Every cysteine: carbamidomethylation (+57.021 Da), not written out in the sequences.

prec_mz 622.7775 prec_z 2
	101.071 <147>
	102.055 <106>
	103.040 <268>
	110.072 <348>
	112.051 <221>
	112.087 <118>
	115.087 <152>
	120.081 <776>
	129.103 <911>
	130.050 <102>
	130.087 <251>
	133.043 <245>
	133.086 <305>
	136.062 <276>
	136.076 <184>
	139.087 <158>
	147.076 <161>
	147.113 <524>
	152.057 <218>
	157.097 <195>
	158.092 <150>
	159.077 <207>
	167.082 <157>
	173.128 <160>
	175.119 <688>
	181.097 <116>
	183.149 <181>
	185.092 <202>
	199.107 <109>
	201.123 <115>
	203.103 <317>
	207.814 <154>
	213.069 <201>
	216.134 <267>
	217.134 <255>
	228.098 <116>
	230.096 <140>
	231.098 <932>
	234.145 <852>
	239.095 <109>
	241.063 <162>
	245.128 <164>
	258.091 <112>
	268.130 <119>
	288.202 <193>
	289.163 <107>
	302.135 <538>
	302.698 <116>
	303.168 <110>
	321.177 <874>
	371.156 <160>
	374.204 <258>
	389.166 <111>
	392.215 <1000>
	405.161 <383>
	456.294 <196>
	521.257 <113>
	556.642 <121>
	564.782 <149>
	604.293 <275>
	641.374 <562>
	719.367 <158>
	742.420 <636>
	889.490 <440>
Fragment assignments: y1+ (175.119), y2+ (288.202), b2+ (258.091), b3+ (405.161), y1-NH3+ (158.092), y4-H3PO4+ (456.294), y6-H3PO4+ (641.374), y6-H3PO4++ (321.177), y7-H3PO4+ (742.420), y8-H3PO4+ (889.490), a1+ (133.043), a2+ (230.096), immonium Q (101.071), immonium R-NH3 (112.087), immonium F (120.081)
Sequence: CPFTGQVS(ph)IR - 99%
Modified residues: phosphorylation on S8; Molecular formula: C50H82N15O18PS; Calculated mass: 1243.5421 Da; Explained intensity: 31%; Cleavages seen: 4 of 9; Precursor neutral mass: 1243.540 Da

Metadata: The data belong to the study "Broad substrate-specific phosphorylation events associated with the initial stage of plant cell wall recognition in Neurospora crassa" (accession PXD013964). Sample: Neurospora crassa. Sample conditions: strain: FGSC 2489; genotype: wild type; medium: Vogel's salts, pre-grown on 2% sucrose; treatment: glucomannodextrins; dose: 2 mM; time: 2 minute; extract: IMAC phosphopeptide enrichment. What were the spectra measured on? Q Exactive.